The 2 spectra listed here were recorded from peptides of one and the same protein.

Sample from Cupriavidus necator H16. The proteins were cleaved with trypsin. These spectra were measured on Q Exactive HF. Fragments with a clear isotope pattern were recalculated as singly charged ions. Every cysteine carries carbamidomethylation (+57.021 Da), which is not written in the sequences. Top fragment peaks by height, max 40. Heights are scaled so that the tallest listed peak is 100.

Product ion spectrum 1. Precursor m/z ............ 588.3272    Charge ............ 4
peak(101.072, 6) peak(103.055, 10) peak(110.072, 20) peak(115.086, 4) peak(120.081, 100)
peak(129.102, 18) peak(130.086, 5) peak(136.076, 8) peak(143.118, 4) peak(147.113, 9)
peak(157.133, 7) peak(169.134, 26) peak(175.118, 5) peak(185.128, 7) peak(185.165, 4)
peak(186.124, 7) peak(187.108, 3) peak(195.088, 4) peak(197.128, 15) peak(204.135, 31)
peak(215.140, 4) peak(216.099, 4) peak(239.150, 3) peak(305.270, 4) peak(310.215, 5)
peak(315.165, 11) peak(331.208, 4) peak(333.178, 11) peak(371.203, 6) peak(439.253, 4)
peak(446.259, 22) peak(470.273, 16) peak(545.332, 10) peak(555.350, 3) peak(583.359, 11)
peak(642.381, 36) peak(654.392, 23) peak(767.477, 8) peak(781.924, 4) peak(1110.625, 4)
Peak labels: [(147.11, "y1 +K"), (204.14, "y2 +G"), (333.18, "y3 +E"), (446.26, "y4 +L"), (545.33, "y5 +V"), (642.38, "y6 +P"), (371.20, "b3 +VRD"), (470.27, "b4 +V"), (583.36, "b5 +I"), (654.39, "b6 +A"), (767.48, "b7 +L"), (1110.63, "b10 +SQQ"), (129.10, "y1-18"), (130.09, "y1-17"), (186.12, "y2-18"), (187.11, "y2-17"), (315.17, "y3-18"), (239.15, "b2-17"), (120.08, "b2-17^2+"), (157.13, "internal-IA-28"), (169.13, "internal-PV-28"), (185.13, "internal-IA"), (195.09, "internal-HG"), (197.13, "internal-PV"), (216.10, "internal-SQ"), (310.22, "internal-PVL"), (439.25, "internal-PVLE"), (101.07, "imm(Q)"), (110.07, "imm(H)")]
Candidate peptides:
1. VRDVIALSQQHGISGFPVLEGK	very strong, 99%

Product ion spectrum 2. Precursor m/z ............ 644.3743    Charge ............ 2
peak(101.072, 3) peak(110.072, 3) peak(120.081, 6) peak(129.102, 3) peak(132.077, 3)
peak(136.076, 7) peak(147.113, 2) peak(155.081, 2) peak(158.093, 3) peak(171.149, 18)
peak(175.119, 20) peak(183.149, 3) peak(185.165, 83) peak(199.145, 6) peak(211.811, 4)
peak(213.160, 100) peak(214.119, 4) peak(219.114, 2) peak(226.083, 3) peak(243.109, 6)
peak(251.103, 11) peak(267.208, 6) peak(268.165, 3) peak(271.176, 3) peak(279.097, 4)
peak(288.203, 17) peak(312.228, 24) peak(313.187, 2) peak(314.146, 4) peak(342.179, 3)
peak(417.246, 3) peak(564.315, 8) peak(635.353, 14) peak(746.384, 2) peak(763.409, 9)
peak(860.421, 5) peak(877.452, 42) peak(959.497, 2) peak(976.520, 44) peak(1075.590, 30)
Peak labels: [(175.12, "y1 +R"), (288.20, "y2 +L"), (417.25, "y3 +E"), (564.32, "y4 +F"), (635.35, "y5 +A"), (763.41, "y6 +Q"), (877.45, "y7 +N"), (976.52, "y8 +V"), (1075.59, "y9 +V"), (213.16, "b2 +VL"), (312.23, "b3 +V"), (158.09, "y1-17"), (271.18, "y2-17"), (746.38, "y6-17"), (860.42, "y7-17"), (959.50, "y8-17"), (185.17, "a2"), (171.15, "internal-VV-28"), (199.15, "internal-VV"), (214.12, "internal-VN"), (219.11, "internal-AF"), (243.11, "internal-NQ"), (313.19, "internal-VVN"), (314.15, "internal-NQA"), (342.18, "internal-VNQ"), (101.07, "imm(Q)"), (120.08, "imm(F)")]
Candidate peptides:
1. VLVVNQAFELR	very strong, 99%

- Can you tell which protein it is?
  Inosine-5'-monophosphate dehydrogenase (guaB, Q0KA41).

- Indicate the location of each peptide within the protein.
  VRDVIALSQQHGISGFPVLEGK (105-126), VLVVNQAFELR (181-191).

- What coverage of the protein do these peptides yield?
  33 of 487 amino acid residues (7%).